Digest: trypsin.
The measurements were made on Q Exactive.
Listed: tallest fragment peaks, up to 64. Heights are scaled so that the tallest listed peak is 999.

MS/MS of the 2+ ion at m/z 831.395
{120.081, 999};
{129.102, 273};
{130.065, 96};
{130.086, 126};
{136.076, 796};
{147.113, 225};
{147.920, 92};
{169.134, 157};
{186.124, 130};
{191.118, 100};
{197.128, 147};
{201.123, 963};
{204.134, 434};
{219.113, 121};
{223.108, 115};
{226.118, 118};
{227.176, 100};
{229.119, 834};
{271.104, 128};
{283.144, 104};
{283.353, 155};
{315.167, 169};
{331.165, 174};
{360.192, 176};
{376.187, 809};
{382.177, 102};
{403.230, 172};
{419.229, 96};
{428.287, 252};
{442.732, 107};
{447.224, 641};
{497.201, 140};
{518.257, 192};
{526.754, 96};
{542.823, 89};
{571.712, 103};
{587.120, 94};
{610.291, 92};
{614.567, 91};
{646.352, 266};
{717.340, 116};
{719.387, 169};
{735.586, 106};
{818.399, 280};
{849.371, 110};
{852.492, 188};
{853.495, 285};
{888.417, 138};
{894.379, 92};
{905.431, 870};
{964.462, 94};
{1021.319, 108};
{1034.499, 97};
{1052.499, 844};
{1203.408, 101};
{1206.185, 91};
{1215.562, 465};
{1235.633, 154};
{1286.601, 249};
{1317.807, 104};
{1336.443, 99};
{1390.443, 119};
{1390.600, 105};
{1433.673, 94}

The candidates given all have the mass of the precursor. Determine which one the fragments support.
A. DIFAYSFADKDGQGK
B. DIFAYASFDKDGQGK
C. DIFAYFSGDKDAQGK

C - DIFAYFSGDKDAQGK. Matched b and y ion counts: 13 for A, 12 for B and 17 for C.

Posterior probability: 0.99
Assignments: Imm-F (120.081), y1-H2O (129.102), y1-NH3 (130.086), Imm-Y (136.076), y1 (147.113), y2-H2O (186.124), int FA-CO (191.118), a2 (201.123), y2 (204.134), int FA (219.113), b2 (229.119), y3-NH3 (315.167), b3 (376.187), int FAY (382.177), y4 (403.230), a4 (419.229), b4 (447.224), y5 (518.257), y10++ (526.754), b5 (610.291), y6 (646.352), y13++ (717.340), y8 (818.399), y9 (905.431), y10-H2O (1034.499), y10 (1052.499), y11 (1215.562), y12 (1286.601), y13 (1433.673)